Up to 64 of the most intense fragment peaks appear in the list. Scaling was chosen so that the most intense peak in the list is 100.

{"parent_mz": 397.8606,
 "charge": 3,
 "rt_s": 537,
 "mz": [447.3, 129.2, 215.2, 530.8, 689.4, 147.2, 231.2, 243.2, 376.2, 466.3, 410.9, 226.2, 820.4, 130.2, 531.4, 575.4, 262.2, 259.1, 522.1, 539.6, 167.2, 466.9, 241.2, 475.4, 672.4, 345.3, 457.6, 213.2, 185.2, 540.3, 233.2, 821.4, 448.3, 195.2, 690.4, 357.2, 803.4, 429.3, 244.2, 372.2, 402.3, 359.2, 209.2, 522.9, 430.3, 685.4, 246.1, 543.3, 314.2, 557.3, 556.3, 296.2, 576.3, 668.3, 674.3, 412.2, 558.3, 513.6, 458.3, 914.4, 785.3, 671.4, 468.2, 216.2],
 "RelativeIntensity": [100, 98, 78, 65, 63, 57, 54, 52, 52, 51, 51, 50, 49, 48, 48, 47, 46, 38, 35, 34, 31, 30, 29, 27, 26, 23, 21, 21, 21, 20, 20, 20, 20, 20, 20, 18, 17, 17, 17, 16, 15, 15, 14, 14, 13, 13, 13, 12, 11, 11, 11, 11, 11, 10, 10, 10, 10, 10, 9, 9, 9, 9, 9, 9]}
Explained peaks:
- y1, 147.2
- y2, 262.2
- y3, 376.2
- y4, 447.3
- y5, 575.4
- y6, 689.4
- y6^2, 345.3
- y7, 820.4
- y7^2, 410.9
- y8^2, 475.4
- y9^2, 539.6
- b2, 243.2
- b3, 372.2
- y1-H2O, 129.2
- y3-NH3, 359.2
- y4-H2O, 429.3
- y6-H2O, 671.4
- y6-NH3, 672.4
- y7-NH3, 803.4
- a2, 215.2
- y4+i, 448.3
- y5+i, 576.3
- y6+i, 690.4
- y7+i, 821.4
Candidate peptides: {"IEEMNKANDK": 0.99}
Formula: C48H82N14O19S
Calculated monoisotopic mass: 1190.5601 Da
Source protein: Small ribosomal subunit protein uS19 (rpsS, B8I7Y3)
Position in protein: 19-28
Observed mass: 1190.560 Da
Residues the ladder does not order: none

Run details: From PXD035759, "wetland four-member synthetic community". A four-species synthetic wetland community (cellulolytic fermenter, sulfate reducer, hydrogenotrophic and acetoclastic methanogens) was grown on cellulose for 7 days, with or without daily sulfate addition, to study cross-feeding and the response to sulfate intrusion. Sample details: organism: Ruminiclostridium cellulolyticum + Desulfovibrio vulgaris + Methanospirillum hungatei + Methanosaeta concilii; strain: H10 + Hildenborough + JF-1 + GP6; material: cells (quad-culture cell pellet); medium: modified VM medium with 10 g/L cellulose. The digest was prepared with trypsin. For these measurements the instrument was LTQ Orbitrap Elite and fragmentation was done by HCD. Fragments were measured at unit resolution, so match them within 0.5 m/z.